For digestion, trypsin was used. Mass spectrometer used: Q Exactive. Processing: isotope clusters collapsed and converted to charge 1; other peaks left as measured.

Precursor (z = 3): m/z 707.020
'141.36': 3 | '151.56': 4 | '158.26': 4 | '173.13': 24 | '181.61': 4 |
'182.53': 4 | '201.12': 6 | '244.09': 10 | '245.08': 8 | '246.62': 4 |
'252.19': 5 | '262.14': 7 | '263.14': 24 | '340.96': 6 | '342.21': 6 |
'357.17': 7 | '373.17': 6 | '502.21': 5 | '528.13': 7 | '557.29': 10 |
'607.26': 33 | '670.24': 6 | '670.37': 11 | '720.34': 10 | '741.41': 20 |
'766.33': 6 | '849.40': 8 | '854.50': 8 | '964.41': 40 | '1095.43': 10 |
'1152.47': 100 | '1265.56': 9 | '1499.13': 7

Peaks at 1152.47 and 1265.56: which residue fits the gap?
Spacing 113.09 -> leucine or isoleucine (L/I), residue mass 113.08.

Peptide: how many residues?
Residues: 19.

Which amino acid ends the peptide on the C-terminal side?
K, lysine.

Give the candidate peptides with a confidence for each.
- SLQDIIAILGMDELSEEDK, 99%

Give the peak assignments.
- a2, 173.13
- b2, 201.12
- internal-QD, 244.09
- internal-DE, 245.08
- y2, 262.14
- internal-LQD, 357.17
- y3-H2O, 373.17
- y4-H2O, 502.21
- b5, 557.29
- y5, 607.26
- b6, 670.37
- y6, 720.34
- b7, 741.41
- y7, 849.40
- b8, 854.50
- y8, 964.41
- y9, 1095.43
- y10, 1152.47
- y11, 1265.56

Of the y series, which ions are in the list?
y2, y5, y6, y7, y8, y9, y10 and y11.